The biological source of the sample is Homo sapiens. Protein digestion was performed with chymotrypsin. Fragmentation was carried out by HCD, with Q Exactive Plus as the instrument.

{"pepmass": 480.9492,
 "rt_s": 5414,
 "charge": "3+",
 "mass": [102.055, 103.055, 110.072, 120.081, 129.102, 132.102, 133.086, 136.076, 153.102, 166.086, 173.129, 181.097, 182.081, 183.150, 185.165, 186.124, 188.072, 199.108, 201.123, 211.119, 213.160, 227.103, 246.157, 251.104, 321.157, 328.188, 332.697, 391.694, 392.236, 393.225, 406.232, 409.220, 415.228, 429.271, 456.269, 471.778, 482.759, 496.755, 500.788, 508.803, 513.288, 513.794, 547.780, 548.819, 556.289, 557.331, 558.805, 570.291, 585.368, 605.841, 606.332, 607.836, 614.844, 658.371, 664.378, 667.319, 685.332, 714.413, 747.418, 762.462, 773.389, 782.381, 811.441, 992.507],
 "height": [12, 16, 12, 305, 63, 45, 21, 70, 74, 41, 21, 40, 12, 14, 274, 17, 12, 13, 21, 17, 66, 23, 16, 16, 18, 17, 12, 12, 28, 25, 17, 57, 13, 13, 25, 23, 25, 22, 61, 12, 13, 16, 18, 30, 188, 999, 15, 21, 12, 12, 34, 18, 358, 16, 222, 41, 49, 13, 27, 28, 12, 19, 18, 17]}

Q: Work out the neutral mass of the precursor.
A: 1439.826 Da, found by subtracting 1.00728 from the m/z and multiplying the difference by 3.

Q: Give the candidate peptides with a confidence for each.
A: IVDPLRSGFPRAL, high

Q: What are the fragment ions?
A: 120.081 -> imm. F, 132.102 -> y1, 185.165 -> a2, 213.160 -> b2, 328.188 -> b3, 508.803 -> y9(2+), 548.819 -> y10-NH3(2+), 557.331 -> y10(2+), 605.841 -> y11-H2O(2+), 606.332 -> y11-NH3(2+), 614.844 -> y11(2+), 658.371 -> internal PLRSGF, 664.378 -> y12(2+), 747.418 -> y7

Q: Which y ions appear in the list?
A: y1, y7, y9, y10, y11 and y12.

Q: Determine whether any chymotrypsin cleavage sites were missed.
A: Missed after L5; count 1.

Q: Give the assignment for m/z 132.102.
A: The signal at m/z 132.102 corresponds to y1, namely the last residue (L), charge 1+.